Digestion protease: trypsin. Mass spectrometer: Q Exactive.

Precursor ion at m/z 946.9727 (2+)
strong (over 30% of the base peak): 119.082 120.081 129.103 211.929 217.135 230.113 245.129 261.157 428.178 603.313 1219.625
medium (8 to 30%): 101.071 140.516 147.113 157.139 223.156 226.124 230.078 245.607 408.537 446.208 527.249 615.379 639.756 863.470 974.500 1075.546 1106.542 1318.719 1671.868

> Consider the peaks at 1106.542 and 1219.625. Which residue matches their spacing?
Gap 113.083: leucine or isoleucine (L/I), residue mass 113.084.

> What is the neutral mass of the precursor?
1891.931 Da, where the mass equals 2 times (m/z − 1.00728).

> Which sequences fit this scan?
- FPSNEVLDQFLNDLNK | 99%

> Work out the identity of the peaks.
imm. Q	101.071
imm. F	120.081
y1-H2O	129.103
y1	147.113
a2	217.135
int(ND)	230.078
b2	245.129
y2	261.157
int(PSNE)	428.178
b4	446.208
int(PSNEV)	527.249
y5	603.313
y7	863.470
y8-NH3	974.500
y9	1106.542
y10	1219.625
y11	1318.719

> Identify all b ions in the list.
b2 and b4.

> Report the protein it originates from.
HTH-type transcriptional regulator LrpA (lrpA, P96652), residues 109 to 124.

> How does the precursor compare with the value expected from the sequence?
The calculated value is m/z 946.9731, and the resulting error is -0.4 ppm.